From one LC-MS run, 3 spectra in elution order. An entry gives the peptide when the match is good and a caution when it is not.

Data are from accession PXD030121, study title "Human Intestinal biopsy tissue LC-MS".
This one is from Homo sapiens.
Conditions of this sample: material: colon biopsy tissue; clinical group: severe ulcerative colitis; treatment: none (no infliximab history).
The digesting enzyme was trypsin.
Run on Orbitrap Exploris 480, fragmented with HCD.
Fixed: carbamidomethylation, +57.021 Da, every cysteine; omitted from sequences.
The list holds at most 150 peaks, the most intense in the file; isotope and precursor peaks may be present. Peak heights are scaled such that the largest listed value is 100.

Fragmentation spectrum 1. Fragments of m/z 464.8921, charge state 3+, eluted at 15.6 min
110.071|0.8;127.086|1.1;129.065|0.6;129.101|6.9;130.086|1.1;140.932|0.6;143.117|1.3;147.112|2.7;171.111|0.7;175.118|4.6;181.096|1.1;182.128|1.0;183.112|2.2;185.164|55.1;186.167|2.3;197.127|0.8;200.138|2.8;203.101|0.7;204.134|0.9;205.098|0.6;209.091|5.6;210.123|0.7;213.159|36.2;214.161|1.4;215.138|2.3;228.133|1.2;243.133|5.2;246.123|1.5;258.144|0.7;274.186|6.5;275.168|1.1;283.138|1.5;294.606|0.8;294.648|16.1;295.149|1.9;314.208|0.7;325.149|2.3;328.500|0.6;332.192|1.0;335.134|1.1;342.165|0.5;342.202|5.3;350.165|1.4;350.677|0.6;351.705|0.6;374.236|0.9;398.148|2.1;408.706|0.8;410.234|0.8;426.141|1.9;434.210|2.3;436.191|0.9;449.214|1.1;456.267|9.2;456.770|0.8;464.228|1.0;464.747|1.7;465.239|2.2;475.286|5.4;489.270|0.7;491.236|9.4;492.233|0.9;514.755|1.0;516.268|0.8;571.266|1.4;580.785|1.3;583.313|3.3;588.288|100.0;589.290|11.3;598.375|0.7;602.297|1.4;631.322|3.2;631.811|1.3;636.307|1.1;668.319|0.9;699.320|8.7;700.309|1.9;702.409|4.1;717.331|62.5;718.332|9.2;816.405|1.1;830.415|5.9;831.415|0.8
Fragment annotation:
  147.112 y_1 +K
  204.134 y_2 +G
  491.236 y_5 +EGT
  246.123 y_5^2
  588.288 y_6 +P
  294.648 y_6^2
  717.331 y_7 +E
  816.405 y_8 +V
  408.706 y_8^2
  129.101 y_1-H2O
  130.086 y_1-NH3
  571.266 y_6-NH3
  699.320 y_7-H2O
  700.309 y_7-NH3
  350.165 y_7-H2O^2
  295.149 y_6^2+i
  589.290 y_6+i
  718.332 y_7+i
Assignment: SFPNEVEPEGTGK at M+2 - more likely than not

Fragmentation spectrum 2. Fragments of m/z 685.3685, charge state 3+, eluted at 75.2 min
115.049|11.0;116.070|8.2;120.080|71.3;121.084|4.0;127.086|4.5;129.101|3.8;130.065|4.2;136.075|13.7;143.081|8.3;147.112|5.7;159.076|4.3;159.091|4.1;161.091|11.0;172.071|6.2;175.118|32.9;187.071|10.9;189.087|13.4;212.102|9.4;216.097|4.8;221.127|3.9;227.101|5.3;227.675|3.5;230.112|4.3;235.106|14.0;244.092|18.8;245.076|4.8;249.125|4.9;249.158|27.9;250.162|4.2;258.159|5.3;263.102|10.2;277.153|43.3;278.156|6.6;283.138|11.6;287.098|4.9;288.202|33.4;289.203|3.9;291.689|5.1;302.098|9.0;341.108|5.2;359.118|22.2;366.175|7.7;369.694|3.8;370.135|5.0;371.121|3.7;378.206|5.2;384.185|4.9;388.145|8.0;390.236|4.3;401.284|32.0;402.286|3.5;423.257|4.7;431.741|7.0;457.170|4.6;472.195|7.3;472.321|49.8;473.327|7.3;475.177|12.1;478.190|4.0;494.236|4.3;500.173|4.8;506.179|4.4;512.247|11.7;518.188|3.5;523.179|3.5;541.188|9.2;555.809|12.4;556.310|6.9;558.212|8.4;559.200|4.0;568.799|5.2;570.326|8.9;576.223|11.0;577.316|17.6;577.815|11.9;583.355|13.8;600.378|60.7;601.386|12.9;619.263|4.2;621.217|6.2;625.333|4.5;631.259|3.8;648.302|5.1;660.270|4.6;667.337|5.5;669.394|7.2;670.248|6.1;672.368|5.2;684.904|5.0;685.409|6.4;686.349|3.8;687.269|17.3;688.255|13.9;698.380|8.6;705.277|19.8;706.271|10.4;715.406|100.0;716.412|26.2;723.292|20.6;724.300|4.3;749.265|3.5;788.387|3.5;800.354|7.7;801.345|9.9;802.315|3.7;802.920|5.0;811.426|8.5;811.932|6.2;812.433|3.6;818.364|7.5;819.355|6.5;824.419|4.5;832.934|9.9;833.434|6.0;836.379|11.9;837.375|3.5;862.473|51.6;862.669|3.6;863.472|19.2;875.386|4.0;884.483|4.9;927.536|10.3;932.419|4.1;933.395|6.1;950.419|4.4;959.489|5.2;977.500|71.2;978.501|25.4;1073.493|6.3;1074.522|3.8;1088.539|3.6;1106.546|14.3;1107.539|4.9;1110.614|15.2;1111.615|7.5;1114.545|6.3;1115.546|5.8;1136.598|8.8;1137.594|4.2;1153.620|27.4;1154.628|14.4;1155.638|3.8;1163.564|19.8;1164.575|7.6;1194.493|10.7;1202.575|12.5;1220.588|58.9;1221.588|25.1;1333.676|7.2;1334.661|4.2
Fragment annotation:
  147.112 y_1 +K
  423.257 y_3 +YL
  570.326 y_4 +F
  669.394 y_5 +V
  1153.620 y_9
  577.316 y_9^2
  832.934 y_14^2
  277.153 b_2 +YL
  390.236 b_3 +I
  672.368 b_6 +PNA
  129.101 y_1-H2O
  1136.598 y_9-NH3
  568.799 y_9-NH3^2
  824.419 y_14-NH3^2
  249.158 a_2
  120.080 immonium F
  136.075 immonium Y
  121.084 immonium F+i
  250.162 a_2+i
  278.156 b_2+i
  577.815 y_9^2+i
  833.434 y_14^2+i
  1137.594 y_9-NH3+i
  1154.628 y_9+i
  1155.638 y_9+2i
Assignment: YLIPNATQPESK(carb)VFYLK - more likely than not

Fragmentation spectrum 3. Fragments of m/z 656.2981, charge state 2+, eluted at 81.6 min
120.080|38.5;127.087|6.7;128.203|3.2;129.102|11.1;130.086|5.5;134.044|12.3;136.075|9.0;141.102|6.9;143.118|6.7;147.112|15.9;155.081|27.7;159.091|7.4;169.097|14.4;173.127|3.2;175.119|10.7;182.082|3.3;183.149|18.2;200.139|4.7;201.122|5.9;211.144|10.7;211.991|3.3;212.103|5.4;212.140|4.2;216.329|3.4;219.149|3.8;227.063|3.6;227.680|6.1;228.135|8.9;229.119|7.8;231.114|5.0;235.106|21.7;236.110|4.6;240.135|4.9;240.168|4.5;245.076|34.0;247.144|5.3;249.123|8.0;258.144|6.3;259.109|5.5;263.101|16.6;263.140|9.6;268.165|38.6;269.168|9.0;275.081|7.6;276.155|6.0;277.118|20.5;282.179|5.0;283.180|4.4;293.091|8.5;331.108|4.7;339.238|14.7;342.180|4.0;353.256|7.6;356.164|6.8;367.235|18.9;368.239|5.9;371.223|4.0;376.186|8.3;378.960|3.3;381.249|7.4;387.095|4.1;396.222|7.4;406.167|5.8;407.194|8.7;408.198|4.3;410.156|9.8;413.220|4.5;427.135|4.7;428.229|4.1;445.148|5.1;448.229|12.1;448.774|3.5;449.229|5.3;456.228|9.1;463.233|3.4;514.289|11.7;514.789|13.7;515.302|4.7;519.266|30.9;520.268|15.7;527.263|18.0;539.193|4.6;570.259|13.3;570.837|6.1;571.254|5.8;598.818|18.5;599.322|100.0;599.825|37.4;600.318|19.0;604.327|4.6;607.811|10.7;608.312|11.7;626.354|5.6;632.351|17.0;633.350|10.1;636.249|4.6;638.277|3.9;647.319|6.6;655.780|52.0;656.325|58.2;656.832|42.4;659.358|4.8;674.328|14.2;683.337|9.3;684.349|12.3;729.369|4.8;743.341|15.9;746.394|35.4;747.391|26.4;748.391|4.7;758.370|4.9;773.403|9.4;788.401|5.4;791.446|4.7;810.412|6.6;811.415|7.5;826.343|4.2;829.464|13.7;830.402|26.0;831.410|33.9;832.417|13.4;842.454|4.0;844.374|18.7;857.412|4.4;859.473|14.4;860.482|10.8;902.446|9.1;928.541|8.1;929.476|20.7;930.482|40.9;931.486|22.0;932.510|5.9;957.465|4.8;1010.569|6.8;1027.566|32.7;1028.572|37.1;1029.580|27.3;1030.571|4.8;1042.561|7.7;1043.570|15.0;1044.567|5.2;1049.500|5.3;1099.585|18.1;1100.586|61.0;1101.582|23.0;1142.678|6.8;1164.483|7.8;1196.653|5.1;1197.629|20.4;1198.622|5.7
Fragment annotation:
  134.044 y_1 +D
  410.156 y_3 +FE
  539.193 y_4 +E
  638.277 y_5 +V
  212.103 b_3 +GGP
  456.228 b_5 +PF
  527.263 b_6 +A
  674.328 b_7 +F
  773.403 b_8 +V
  902.446 b_9 +E
  1049.500 b_10 +F
  245.076 y_2-H2O
  428.229 a_5
  120.080 immonium F
Assignment: GGPPFAFVEFED - highly likely